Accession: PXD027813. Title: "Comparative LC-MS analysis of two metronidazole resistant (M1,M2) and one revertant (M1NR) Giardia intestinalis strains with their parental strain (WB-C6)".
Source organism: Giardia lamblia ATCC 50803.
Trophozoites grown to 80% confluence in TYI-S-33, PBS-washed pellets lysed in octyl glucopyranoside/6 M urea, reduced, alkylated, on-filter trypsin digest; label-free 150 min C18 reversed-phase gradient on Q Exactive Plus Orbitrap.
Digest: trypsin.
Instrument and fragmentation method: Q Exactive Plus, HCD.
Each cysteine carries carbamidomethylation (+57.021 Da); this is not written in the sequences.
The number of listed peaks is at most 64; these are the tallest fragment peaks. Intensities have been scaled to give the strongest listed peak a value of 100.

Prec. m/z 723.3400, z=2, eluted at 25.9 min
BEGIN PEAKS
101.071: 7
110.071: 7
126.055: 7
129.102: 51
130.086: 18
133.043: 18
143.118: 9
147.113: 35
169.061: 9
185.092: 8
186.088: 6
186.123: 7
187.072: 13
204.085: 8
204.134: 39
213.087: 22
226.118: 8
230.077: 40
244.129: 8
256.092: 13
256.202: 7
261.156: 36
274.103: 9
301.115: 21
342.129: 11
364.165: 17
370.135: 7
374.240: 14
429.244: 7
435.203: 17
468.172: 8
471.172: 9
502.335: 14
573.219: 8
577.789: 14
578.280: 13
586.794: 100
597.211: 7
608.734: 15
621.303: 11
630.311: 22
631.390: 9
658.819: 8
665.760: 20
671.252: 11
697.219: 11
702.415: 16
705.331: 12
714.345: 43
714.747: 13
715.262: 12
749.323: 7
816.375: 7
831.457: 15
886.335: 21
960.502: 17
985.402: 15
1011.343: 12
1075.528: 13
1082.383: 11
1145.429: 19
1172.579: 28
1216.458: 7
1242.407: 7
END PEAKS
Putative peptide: EGSPDEEAEKLNK, 99%
Mods: none
Formula: C59H96N16O26
Precursor error: -1.9 ppm
Intensity explained: 54%
Marked peaks: [(147.11, "y1"), (261.16, "y2"), (374.24, "y3"), (502.34, "y4"), (702.42, "y6"), (831.46, "y7"), (960.50, "y8"), (1075.53, "y9"), (1172.58, "y10"), (586.79, "y10^2"), (630.31, "y11^2"), (658.82, "y12^2"), (187.07, "b2"), (274.10, "b3"), (129.10, "y1-H2O"), (130.09, "y1-NH3"), (244.13, "y2-NH3"), (577.79, "y10-H2O^2"), (578.28, "y10-NH3^2"), (621.30, "y11-H2O^2"), (169.06, "b2-H2O"), (256.09, "b3-H2O"), (468.17, "b5-H2O"), (597.21, "b6-H2O"), (185.09, "SP internal"), (213.09, "PD internal"), (342.13, "PDE internal"), (471.17, "PDEE internal"), (671.25, "PDEEAE internal")]